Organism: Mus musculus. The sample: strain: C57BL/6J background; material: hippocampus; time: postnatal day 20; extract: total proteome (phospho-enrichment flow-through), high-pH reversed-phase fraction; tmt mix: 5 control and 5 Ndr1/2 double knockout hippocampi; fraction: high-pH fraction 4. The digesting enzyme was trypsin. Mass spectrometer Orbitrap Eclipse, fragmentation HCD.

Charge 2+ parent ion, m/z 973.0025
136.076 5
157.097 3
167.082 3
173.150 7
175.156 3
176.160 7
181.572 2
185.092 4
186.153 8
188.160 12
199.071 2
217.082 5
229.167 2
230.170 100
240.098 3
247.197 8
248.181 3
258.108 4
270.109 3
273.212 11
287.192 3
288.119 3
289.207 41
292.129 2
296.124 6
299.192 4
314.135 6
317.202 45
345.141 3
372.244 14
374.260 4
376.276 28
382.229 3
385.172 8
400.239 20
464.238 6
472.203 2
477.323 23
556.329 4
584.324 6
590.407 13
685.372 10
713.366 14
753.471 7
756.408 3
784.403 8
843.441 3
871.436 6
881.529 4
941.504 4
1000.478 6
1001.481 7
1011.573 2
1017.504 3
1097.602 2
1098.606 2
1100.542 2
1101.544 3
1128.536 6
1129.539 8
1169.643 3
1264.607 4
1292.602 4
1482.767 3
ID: (+229.16)-SM(+15.99)PSEASEQYLTK(+229.16)
Probability: 99%
PTMs: a TMT 6/10/11-plex tag on the N-terminus, oxidation on M2 and a TMT 6/10/11-plex tag on K13
Theoretical neutral mass: 1943.9916 Da
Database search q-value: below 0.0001
Species: Mus musculus
Observed mass: 1943.990 Da
Residues whose order the peaks leave open: P3-A6, S7-E8
Annotation:
  136.076 imm(Y)
  230.170 intact tag
  270.109 int. SEA-18
  288.119 int. SEA
  289.207 a1
  296.124 int. PSE-18
  314.135 int. PSE
  317.202 b1
  345.141 int. SEQ
  376.276 y1
  385.172 int. PSEA
  400.239 b2-64
  464.238 b2
  472.203 int. PSEAS
  477.323 y2
  584.324 b4-64
  590.407 y3
  713.366 b5-64
  753.471 y4
  784.403 b6-64
  871.436 b7-64
  881.529 y5
  1000.478 b8-64
  1001.481 b8-64+i
  1097.602 y7
  1098.606 y7+i
  1128.536 b9-64
  1129.539 b9-64+i